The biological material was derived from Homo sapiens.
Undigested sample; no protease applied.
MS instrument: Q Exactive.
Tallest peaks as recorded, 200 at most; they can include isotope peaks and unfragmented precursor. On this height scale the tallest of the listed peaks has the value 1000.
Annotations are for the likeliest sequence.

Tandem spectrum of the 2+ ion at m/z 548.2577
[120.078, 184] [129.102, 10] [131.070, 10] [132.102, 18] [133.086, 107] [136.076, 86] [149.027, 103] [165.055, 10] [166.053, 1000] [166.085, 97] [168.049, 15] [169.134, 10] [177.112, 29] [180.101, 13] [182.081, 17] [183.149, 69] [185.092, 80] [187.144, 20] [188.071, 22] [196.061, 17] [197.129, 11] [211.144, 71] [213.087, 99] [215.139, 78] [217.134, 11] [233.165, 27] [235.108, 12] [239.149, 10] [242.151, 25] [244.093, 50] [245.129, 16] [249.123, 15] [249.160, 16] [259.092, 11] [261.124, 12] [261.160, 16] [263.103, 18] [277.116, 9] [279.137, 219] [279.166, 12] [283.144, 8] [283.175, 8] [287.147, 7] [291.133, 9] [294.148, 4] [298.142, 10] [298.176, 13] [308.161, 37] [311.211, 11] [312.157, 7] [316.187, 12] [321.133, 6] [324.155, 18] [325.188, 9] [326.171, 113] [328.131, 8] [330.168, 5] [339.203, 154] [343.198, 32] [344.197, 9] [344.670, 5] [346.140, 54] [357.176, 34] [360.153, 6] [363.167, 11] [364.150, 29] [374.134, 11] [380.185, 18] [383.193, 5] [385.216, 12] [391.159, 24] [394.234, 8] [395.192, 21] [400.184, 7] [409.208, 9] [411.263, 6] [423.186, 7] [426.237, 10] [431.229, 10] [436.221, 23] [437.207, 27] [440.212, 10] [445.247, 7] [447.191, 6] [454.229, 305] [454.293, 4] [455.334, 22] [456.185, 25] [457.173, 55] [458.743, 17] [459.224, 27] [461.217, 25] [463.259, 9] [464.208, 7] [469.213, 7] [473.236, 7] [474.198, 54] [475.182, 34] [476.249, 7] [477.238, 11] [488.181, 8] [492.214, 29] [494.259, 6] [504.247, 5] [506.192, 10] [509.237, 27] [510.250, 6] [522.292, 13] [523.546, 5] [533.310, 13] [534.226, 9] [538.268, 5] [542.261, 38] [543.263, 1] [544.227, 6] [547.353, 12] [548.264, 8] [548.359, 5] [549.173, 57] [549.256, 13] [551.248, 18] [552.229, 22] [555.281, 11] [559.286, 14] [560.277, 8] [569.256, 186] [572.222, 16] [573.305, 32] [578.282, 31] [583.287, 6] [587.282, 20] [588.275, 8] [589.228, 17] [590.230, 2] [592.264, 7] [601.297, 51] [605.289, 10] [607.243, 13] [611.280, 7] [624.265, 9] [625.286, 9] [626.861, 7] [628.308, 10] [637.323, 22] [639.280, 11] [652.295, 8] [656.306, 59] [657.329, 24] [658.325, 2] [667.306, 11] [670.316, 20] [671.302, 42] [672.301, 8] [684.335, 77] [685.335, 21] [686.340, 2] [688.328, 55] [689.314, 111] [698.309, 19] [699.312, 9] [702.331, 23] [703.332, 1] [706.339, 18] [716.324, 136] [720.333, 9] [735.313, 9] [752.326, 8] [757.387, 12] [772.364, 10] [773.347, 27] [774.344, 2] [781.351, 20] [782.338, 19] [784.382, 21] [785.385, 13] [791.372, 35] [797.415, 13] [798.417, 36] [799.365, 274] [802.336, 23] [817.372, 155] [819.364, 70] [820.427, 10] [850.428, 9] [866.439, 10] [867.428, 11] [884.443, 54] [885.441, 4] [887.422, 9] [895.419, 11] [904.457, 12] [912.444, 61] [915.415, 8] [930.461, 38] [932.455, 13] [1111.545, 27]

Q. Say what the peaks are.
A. 166.05 is y1 +M(ox), 279.14 is y2 +L, 380.19 is y3 +T, 213.09 is b2 +DP, 326.17 is b3 +L, 454.23 is b4 +Q, 569.26 is b5 +D, 716.32 is b6 +F, 817.37 is b7 +T, 930.46 is b8 +L, 215.14 is y2-CH4SO, 316.19 is y3-CH4SO, 509.24 is y4-H2O, 578.28 is y5-CH4SO, 624.27 is y5-H2O, 706.34 is y6-CH4SO, 752.33 is y6-H2O, 308.16 is b3-H2O, 436.22 is b4-H2O, 437.21 is b4-NH3, 551.25 is b5-H2O, 552.23 is b5-NH3, 698.31 is b6-H2O, 799.37 is b7-H2O, 912.44 is b8-H2O, 185.09 is a2, 298.18 is a3, 426.24 is a4, 688.33 is a6, 183.15 is int(PL-CO), 211.14 is int(PL), 235.11 is int(DF-CO), 242.15 is int(LQ), 244.09 is int(QD), 249.12 is int(FT), 263.10 is int(DF), 339.20 is int(PLQ), 346.14 is int(DFT-H2O), 357.18 is int(LQD), 364.15 is int(DFT), 391.16 is int(QDF), 477.24 is int(DFTL), 504.25 is int(LQDF), 601.30 is int(PLQDF), 120.08 is imm F, 699.31 is b6-H2O M+1

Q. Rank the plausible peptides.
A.
1. DPLQDFTLM(ox) (confidence 0.99)

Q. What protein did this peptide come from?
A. CCAAT/enhancer-binding protein zeta (CEBPZ, Q03701), residues 745 to 753.

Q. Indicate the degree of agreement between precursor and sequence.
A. Error in ppm: +5.0 (calculated m/z 548.2550).

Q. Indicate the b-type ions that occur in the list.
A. b2, b3, b4, b5, b6, b7 and b8.